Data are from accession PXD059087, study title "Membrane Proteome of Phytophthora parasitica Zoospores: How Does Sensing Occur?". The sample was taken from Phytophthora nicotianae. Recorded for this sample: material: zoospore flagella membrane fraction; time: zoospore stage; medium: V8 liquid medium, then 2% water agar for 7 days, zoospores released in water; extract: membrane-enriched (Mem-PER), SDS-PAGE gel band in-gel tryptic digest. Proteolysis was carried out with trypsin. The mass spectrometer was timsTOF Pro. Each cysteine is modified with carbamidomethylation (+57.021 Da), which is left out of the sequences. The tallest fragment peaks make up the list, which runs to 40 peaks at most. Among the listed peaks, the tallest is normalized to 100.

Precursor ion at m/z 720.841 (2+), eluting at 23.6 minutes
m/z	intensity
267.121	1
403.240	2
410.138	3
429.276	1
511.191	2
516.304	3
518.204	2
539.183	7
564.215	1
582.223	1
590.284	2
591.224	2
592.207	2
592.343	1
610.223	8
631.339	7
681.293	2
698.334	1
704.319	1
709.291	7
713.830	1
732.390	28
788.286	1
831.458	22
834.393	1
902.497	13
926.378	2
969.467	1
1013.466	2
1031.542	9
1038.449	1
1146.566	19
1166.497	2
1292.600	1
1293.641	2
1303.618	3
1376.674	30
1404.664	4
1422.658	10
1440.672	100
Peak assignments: 631.339 y6; 732.390 y7 +T; 831.458 y8 +V; 902.497 y9 +A; 1031.542 y10 +E; 1146.566 y11 +D; 1293.641 y12 +F; 410.138 b3 +M(ox)FD; 539.183 b4 +E; 610.223 b5 +A; 709.291 b6 +V; 1038.449 b9 +TDL; 1166.497 b10 +Q; 592.207 b5-H2O; 267.121 a2; 511.191 a4; 582.223 a5; 681.293 a6; 1440.672 parent
Best hit: M(ox)FDEAVTDLQAGK, probability 99%
Modified residues: oxidation on M1
Bonds covered: 9 of 12
Precursor neutral mass: 1439.667 Da
Residues the ladder does not order: D8-L9, A11-K13